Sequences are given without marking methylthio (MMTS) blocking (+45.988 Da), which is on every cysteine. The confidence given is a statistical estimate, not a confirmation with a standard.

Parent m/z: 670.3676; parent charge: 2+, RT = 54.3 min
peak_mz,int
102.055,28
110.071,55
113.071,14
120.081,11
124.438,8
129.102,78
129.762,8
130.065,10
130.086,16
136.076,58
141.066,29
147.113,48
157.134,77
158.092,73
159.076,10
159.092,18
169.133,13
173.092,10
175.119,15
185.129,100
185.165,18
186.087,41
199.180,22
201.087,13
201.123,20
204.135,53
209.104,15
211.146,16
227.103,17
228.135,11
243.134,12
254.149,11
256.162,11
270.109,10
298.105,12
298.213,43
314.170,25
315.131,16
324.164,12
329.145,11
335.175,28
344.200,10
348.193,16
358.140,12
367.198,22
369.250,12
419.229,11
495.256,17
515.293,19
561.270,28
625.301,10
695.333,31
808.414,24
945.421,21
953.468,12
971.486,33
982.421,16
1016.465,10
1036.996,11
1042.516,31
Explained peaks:
147.113  y1
204.135  y2
367.198  y3
495.256  y4
695.333  y6
808.414  y7
971.486  y8
1042.516  y9
185.129  b2
298.213  b3
369.250  b4
129.102  y1-H2O
130.086  y1-NH3
953.468  y8-H2O
157.134  a2
314.170  int LAE
329.145  int AEQ
348.193  int IAY
419.229  int AYLA
102.055  imm. E
136.076  imm. Y
Best match: AIIAYLAEQYGK
Probability: 0.99
Modifications: none | Molecular formula: C63H98N14O18 | Calculated mass: 1338.7184 Da | Mass error: +1.7 ppm | Share of listed intensity explained: 52% | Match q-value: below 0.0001 | Observed mass: 1338.721 Da | Order not shown by the fragments: A1-I2, A7-E8
Probable second peptide in the scan: NAESAIEALKEYEPEMGK (3+, m/z 670.32): b2 186.087, b3 315.131, y3 335.175, y5 561.270, y8 982.421

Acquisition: In terms of species, the sample is from Diaphorina citri. Whole psyllids cryoground, TCA/acetone precipitation, urea/TEAB resuspension, DTT reduction, MMTS alkylation, trypsin digestion, MCX SPE cleanup; LC-MS/MS on a Q Exactive. Proteins were digested with trypsin. Measured on Q Exactive.